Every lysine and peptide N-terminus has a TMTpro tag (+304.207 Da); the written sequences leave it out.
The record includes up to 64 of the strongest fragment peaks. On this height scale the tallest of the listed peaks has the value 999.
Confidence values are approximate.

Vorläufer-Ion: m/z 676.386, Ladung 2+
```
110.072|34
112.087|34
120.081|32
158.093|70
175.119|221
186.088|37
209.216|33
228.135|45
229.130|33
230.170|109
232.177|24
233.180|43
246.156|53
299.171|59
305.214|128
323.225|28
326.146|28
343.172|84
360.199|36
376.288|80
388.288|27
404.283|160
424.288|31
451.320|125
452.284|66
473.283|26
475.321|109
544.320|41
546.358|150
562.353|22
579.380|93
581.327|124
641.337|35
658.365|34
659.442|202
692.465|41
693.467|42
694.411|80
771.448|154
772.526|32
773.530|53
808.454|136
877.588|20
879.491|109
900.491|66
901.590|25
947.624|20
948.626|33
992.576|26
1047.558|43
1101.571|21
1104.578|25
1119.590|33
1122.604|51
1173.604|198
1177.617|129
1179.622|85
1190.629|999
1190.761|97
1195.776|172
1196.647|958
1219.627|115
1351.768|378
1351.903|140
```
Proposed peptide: FELNALNAR
Assignment confidence: 0.99
Calculated monoisotopic mass: 1350.7580 Da | Share of listed intensity explained: 31% | Protein: Myosin-7 (MYH7, P12883) | Location: 1085-1093 | Protein's organism: Homo sapiens | Observed mass: 1350.757 Da | Cleavage: one end was not made by the enzyme
Ion assignments:
```
110.072|34 ?
112.087|34 immonium R-NH3
120.081|32 immonium F
158.093|70 y(1)-NH3
175.119|221 y(1)
186.088|37 ?
209.216|33 ?
228.135|45 ?
229.130|33 y(2)-NH3
230.170|109 ?
232.177|24 ?
233.180|43 ?
246.156|53 y(2)
299.171|59 int LNA
305.214|128 cleaved tag
323.225|28 ?
326.146|28 ?
343.172|84 y(3)-NH3
360.199|36 y(3)
376.288|80 ?
388.288|27 ?
404.283|160 ?
424.288|31 a(1)
451.320|125 ?
452.284|66 b(1)
473.283|26 y(4)
475.321|109 ?
544.320|41 y(5)
546.358|150 ?
562.353|22 ?
579.380|93 ?
581.327|124 b(2)
641.337|35 y(6)-NH3
658.365|34 y(6)
659.442|202 ?
692.465|41 ?
693.467|42 ?
694.411|80 b(3)
771.448|154 y(7)
772.526|32 ?
773.530|53 ?
808.454|136 b(4)
877.588|20 ?
879.491|109 b(5)
900.491|66 y(8)
901.590|25 ?
947.624|20 ?
948.626|33 ?
992.576|26 b(6)
1047.558|43 ?
1101.571|21 ?
1104.578|25 ?
1119.590|33 ?
1122.604|51 ?
1173.604|198 ?
1177.617|129 ?
1179.622|85 ?
1190.629|999 ?
1190.761|97 ?
1195.776|172 ?
1196.647|958 ?
1219.627|115 ?
1351.768|378 parent
1351.903|140 ?
```

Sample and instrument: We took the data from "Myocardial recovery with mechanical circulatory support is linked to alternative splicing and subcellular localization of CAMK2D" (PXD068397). Sample from Homo sapiens. Enzyme: trypsin. Measured on Q Exactive HF-X. Multiply charged fragments may be listed at their singly charged m/z, since the data were charge-deconvoluted.